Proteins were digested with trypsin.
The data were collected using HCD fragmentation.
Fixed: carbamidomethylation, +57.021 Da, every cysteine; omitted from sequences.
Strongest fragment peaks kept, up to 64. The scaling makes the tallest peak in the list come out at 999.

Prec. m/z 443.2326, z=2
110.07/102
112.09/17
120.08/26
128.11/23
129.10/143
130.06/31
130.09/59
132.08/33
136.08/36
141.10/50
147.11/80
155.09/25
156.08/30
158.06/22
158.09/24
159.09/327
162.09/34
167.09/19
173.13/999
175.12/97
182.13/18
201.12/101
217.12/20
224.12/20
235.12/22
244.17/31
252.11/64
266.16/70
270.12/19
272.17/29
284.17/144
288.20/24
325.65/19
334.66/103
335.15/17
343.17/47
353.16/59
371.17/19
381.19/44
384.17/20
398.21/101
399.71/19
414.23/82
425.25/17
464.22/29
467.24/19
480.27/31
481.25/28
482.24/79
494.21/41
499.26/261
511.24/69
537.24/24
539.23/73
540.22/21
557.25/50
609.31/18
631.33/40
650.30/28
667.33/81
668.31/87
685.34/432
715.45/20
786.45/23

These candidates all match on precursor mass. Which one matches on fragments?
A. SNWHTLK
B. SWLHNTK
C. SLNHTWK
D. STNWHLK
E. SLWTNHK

E. The counts of b and y ions that match are 2 for A, 3 for B, 5 for C, 2 for D and 8 for E.

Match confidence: 0.99
Marked peaks: imm. H at 110.07, y1-H2O+ at 129.10, y1-NH3+ at 130.09, y1+ at 147.11, imm. W at 159.09, a2+ at 173.13, b2+ at 201.12, int. NH at 252.11, y2-H2O+ at 266.16, y2+ at 284.17, y5-NH3++ at 334.66, int. TNH-H2O at 335.15, y5++ at 343.17, int. TNH at 353.16, y3-NH3+ at 381.19, y3+ at 398.21, y6++ at 399.71, y4-H2O+ at 481.25, y4-NH3+ at 482.24, y4+ at 499.26, int. WTNH at 539.23, y5-H2O+ at 667.33, y5-NH3+ at 668.31, y5+ at 685.34